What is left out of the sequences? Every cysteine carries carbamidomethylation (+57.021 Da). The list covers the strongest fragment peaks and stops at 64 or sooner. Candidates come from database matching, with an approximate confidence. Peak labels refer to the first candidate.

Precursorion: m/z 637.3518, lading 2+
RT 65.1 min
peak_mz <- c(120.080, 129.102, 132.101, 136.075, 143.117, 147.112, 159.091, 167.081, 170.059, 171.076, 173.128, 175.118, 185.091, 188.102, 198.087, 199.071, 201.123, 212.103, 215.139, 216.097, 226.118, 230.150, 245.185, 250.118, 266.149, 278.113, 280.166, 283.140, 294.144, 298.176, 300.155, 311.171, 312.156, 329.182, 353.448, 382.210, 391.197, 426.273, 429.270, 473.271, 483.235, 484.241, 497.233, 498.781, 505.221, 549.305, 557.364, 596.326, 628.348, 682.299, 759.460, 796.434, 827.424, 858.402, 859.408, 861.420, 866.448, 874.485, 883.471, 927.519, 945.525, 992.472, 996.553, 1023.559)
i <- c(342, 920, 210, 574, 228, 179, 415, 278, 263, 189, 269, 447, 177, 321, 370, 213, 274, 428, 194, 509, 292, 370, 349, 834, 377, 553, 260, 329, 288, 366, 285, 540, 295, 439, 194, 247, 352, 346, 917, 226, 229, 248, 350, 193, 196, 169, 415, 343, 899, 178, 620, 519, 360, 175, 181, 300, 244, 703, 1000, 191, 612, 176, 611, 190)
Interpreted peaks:
- y_1, 132.101
- y_2, 245.185
- y_4, 429.270
- y_5, 557.364
- y_7, 759.460
- y_8, 874.485
- y_9, 945.525
- b_2, 216.097
- b_3, 329.182
- y_9-H2O, 927.519
- b_2-H2O, 198.087
- b_2-NH3, 199.071
- b_3-H2O, 311.171
- b_3-NH3, 312.156
- b_4-H2O, 382.210
- b_5-H2O, 497.233
- b_8-H2O, 827.424
- a_2, 188.102
- precursor-H2O++, 628.348
- int. PSL-H2O, 280.166
- int. PSL, 298.176
- int. LAD, 300.155
- int. KPSL, 426.273
Sequence: QSLADTTKPSLI
ID confidence: 99%
PTMs: none
Calculated monoisotopic mass: 1272.6925 Da
Precursor error: -2.7 ppm
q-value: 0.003
From protein: 2-hydroxyacyl-CoA lyase 1 (HACL1, Q9UJ83)
Neutral mass: 1272.689 Da

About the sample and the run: Sample from Homo sapiens. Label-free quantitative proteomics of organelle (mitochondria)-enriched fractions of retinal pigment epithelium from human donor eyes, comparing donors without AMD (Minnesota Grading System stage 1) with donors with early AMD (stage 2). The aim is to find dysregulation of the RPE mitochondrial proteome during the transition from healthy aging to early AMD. Recorded for this sample: material: retinal pigment epithelium, organelle-enriched fraction; clinical group: early AMD (Minnesota Grading System stage 2). Peptides were produced with trypsin as the protease. MS/MS acquired on Orbitrap Fusion Lumos.